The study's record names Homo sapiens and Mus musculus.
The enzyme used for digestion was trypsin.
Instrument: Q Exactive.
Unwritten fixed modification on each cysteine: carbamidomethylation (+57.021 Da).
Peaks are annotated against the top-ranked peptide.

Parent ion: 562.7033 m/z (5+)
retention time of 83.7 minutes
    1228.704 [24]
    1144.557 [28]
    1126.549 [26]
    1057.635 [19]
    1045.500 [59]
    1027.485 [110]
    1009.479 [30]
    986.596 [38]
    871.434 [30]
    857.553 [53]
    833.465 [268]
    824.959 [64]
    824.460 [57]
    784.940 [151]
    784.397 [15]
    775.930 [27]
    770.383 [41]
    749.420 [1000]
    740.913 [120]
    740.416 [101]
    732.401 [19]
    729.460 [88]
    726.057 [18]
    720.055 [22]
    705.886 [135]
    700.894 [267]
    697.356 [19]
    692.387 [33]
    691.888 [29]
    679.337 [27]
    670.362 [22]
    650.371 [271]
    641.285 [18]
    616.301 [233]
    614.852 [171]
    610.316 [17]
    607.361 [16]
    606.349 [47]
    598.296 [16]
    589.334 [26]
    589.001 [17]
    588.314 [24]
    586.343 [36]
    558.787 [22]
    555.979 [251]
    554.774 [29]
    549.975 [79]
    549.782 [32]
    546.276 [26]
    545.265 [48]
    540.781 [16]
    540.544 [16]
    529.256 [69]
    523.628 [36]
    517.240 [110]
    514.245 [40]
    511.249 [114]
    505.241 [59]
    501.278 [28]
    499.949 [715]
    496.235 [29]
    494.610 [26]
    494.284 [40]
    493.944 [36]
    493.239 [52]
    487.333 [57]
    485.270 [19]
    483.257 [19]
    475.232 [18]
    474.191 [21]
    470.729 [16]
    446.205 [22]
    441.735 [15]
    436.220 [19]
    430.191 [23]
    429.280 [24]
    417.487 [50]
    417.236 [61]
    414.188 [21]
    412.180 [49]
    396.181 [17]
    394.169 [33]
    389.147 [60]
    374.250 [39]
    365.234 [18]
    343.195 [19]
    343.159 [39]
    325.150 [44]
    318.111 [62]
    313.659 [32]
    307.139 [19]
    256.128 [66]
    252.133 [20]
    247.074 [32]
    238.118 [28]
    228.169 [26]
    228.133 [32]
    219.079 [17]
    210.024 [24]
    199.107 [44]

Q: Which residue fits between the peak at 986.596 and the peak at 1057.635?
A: The gap comes to 71.039. The residue that fits is alanine (A), residue mass 71.037.

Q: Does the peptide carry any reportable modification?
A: Negative.

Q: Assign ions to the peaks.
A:
374.250	y(3) +AKR
487.333	y(4) +I
729.460	y(6) +LE
365.234	y(6)^2+
857.553	y(7) +K
429.280	y(7)^2+
986.596	y(8) +E
1057.635	y(9) +A
586.343	y(10)^2+ +N
1228.704	y(11) +G
614.852	y(11)^2+
650.371	y(12)^2+ +A
700.894	y(13)^2+ +T
749.420	y(14)^2+ +P
499.949	y(14)^3+
784.940	y(15)^2+ +A
523.628	y(15)^3+
833.465	y(16)^2+ +P
555.979	y(16)^3+
589.001	y(17)^3+ +V
228.169	b(2) +VK
343.195	b(3) +D
770.383	b(8)
871.434	b(9) +T
436.220	b(9)^2+
1045.500	b(11) +SS
1144.557	b(12) +V
691.888	y(13)-18^2+
692.387	y(13)-17^2+
740.416	y(14)-18^2+
740.913	y(14)-17^2+
775.930	y(15)-18^2+
824.460	y(16)-18^2+
824.959	y(16)-17^2+
598.296	b(6)-18
470.729	b(10)-18^2+
1027.485	b(11)-18
514.245	b(11)-18^2+
1126.549	b(12)-18
199.107	int PT
219.079	int DM-28
238.118	int PGT-18
247.074	int DM
256.128	int PGT
318.111	int DMA
343.159	int PGTS
389.147	int DMAA
430.191	int PGTSS
446.205	int KDMA
529.256	int PGTSSV
589.334	y(17)^3+ iso1

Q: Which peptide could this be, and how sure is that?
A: VKDMAAPGTSSVPAPTAGNAEKLEIAKR
ID confidence: confident